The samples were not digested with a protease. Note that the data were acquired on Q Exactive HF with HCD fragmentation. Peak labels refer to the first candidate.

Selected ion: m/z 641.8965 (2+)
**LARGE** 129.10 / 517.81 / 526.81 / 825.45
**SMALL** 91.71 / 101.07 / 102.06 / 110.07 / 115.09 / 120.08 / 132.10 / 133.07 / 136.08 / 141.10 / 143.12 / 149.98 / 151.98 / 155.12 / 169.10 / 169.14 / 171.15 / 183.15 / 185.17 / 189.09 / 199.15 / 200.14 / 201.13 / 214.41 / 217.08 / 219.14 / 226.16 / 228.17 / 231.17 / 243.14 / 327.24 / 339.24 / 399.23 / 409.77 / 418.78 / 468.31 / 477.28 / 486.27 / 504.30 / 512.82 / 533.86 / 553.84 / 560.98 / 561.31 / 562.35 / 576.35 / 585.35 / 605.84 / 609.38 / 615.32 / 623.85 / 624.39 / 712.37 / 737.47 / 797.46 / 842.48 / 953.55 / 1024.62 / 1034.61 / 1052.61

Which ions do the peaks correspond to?
y1 at 132.10, y2 at 231.17, y9++ at 533.86, b2 at 217.08, b4 at 486.27, b5 at 615.32, b6 at 712.37, b7 at 825.45, b8 at 953.55, b8++ at 477.28, b9 at 1052.61, b9++ at 526.81, b10++ at 576.35, y8-H2O++ at 468.31, b9-H2O at 1034.61, b9-H2O++ at 517.81, a2 at 189.09, a7 at 797.46, a9 at 1024.62, VV-CO internal at 171.15, VV internal at 199.15, KV internal at 228.17, EL internal at 243.14, KVV internal at 327.24, PLK internal at 339.24, ELR internal at 399.23, imm(E) at 102.06

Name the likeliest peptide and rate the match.
SELREPLKVVL [0.99]

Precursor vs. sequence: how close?
Taking 641.8901 as the calculated m/z, the error equals +10.0 ppm.

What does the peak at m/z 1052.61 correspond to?
The identity of the m/z 1052.61 peak is b9: the first 9 residues (SELREPLKV), charge 1+.

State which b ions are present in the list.
b2, b4, b5, b6, b7, b8, b9 and b10.

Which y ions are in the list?
y1, y2 and y9.